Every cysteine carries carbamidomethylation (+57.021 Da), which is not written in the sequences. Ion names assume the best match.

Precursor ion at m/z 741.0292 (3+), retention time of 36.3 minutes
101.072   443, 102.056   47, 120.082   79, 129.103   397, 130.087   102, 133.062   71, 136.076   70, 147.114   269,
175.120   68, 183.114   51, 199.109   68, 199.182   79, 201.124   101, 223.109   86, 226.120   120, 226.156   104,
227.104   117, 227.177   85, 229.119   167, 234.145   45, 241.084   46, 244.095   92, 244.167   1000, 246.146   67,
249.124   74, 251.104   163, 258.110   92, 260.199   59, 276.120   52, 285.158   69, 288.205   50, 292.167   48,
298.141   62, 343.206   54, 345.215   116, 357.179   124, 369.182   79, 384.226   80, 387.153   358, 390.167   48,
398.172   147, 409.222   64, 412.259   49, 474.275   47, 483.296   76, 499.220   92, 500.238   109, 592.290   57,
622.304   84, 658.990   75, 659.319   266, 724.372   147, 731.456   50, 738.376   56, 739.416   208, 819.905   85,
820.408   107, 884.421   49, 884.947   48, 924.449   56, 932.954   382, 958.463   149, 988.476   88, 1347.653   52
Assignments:
* 101.072 = imm Q
* 129.103 = y(1)-H2O
* 932.954 = y(15)^2
* 147.114 = y(1)
* 229.119 = b(2)
* 357.179 = b(3)
* 820.408 = y(13)^2 M+1
* 130.087 = y(1)-NH3
* 201.124 = a(2)
* 988.476 = y(16)-NH3^2
* 819.905 = y(13)^2
* 622.304 = y(15)^3
* 136.076 = imm Y
* 260.199 = y(2)
* 924.449 = y(15)-NH3^2
* 738.376 = y(12)^2
* 1347.653 = y(11)
* 884.421 = y(14)^2
* 390.167 = int(PEY)
* 102.056 = imm E
Hits:
#1 LDQPEYKEDEQDKQNTLK, probability 0.90
Mods: none
Monoisotopic mass: 2220.0546 Da
Mass error: +5.0 ppm
Matched intensity: 36%
Bonds covered: 8 of 17
Protein's organism: Candida albicans
Precursor neutral mass: 2220.066 Da
Order not fixed by the main ion series: L1-D2, E8-T16

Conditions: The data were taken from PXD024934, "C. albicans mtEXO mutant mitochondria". The biological material was derived from Candida albicans. Sample details: material: isolated mitochondria; extract: FASP trypsin digest. Proteins were proteolysed with trypsin. Spectra were recorded on LTQ Orbitrap Elite using HCD fragmentation.